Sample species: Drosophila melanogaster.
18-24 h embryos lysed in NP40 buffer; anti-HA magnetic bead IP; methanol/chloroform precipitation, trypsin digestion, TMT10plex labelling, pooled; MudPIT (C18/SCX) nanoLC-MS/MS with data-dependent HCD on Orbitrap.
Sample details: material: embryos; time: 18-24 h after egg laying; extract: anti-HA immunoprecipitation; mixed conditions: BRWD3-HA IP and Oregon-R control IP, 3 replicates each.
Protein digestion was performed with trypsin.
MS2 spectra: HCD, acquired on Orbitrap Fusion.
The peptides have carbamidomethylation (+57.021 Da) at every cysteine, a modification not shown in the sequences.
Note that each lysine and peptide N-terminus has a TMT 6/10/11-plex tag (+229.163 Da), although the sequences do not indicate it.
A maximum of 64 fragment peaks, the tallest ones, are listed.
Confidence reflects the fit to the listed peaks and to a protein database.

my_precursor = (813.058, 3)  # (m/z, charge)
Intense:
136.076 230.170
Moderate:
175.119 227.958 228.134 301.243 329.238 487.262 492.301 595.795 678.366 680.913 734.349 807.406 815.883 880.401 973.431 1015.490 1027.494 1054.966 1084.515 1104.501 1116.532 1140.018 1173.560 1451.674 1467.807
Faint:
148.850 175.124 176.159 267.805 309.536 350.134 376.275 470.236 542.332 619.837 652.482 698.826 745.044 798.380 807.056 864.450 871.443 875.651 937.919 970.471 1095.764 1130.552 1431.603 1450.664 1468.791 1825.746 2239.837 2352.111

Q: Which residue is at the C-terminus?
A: That is arginine (R).

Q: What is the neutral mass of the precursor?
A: Evaluating 3 × (m/z − 1.00728) gives 2436.152 Da.

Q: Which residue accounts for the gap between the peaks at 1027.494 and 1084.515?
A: For a gap of 57.021, the match is glycine (G), with residue mass 57.021.

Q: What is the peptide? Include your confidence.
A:
1) VYADEYGGYGTGSGSTRPSQR (near certain, 99%)

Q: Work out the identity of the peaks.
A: 175.119 y1; 487.262 y4; 595.795 y12 2+; 734.349 y15 2+; 815.883 y16 2+; 880.401 y17 2+; 937.919 y18 2+; 973.431 y19 2+; 1054.966 y20 2+; 329.238 b1; 492.301 b2; 678.366 b4; 807.406 b5; 970.471 b6; 1027.494 b7; 1084.515 b8; 470.236 y4-NH3; 871.443 y8-NH3; 1015.490 y10-NH3; 1116.532 y11-NH3; 1173.560 y12-NH3; 1450.664 y15-NH3; 301.243 a1; 807.056 precursor-H2O 3+; 350.134 internal-YAD; 136.076 Y immonium; 230.170 cleaved tag; 1451.674 y15-NH3 iso1